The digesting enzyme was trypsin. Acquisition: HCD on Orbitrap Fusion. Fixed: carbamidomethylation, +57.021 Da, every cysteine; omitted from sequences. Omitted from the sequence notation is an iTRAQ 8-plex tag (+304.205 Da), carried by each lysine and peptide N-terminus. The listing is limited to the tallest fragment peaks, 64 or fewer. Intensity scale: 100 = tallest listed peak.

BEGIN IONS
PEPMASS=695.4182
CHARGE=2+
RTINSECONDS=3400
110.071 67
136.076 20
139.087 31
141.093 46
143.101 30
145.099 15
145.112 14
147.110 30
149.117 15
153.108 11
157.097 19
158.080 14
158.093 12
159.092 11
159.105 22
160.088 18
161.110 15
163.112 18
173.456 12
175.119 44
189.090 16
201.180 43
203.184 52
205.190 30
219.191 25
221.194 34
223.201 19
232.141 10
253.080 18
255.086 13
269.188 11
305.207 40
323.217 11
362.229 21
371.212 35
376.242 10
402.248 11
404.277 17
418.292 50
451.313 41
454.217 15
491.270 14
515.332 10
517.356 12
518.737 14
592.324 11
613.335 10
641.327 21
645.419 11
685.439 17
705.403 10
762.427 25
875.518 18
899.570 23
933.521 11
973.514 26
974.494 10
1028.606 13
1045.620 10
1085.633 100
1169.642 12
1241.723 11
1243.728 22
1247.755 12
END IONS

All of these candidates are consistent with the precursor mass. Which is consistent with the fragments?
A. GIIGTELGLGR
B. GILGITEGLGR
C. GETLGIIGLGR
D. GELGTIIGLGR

Choose C, GETLGIIGLGR. Matched b and y fragment ions: 9 for A, 7 for B, 14 for C and 11 for D.

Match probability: 0.99
Identified fragments: [(158.09, "y1-NH3"), (175.12, "y1"), (232.14, "y2"), (362.23, "b1"), (402.25, "y4"), (491.27, "b2"), (515.33, "y5"), (592.32, "b3"), (685.44, "y7"), (705.40, "b4"), (762.43, "b5"), (875.52, "b6"), (899.57, "y9"), (1028.61, "y10"), (1045.62, "b8")]